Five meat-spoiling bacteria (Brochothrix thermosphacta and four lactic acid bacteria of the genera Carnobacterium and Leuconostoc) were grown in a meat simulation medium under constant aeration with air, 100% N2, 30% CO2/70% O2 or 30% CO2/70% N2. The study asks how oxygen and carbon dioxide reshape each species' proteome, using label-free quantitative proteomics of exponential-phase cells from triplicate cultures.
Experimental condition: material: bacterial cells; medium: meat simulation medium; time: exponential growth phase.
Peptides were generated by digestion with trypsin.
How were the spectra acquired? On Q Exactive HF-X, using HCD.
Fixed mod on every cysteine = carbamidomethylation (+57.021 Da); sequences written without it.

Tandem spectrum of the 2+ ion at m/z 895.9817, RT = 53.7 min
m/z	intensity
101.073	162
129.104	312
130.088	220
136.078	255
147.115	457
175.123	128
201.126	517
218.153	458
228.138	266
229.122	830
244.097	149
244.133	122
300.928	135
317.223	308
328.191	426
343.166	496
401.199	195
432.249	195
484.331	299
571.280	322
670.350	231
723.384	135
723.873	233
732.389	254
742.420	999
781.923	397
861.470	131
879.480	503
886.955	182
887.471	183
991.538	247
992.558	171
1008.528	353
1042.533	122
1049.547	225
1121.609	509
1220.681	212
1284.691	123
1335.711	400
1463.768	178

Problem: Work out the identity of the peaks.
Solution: y1 (147.115); y2 (218.153); y3 (317.223); y4 (432.249); y7 (742.420); y8 (879.480); y9 (1008.528); y10 (1121.609); y11 (1220.681); y12 (1335.711); y13 (1463.768); y13++ (732.389); y14++ (781.923); b2 (229.122); b3 (328.191); b5 (571.280); b6 (670.350); b9 (1049.547); y1-H2O (129.104); y1-NH3 (130.088); y8-H2O (861.470); y13-H2O++ (723.384); y13-NH3++ (723.873); a2 (201.126); parent-NH3++ (887.471); int(VQ) (228.138); int(QD) (244.097); int(VQD) (343.166); immonium Q (101.073)

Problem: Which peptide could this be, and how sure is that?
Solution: DIVQDVLEHPNVDVAK (prob. 99%)

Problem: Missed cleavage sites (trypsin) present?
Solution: No site was missed.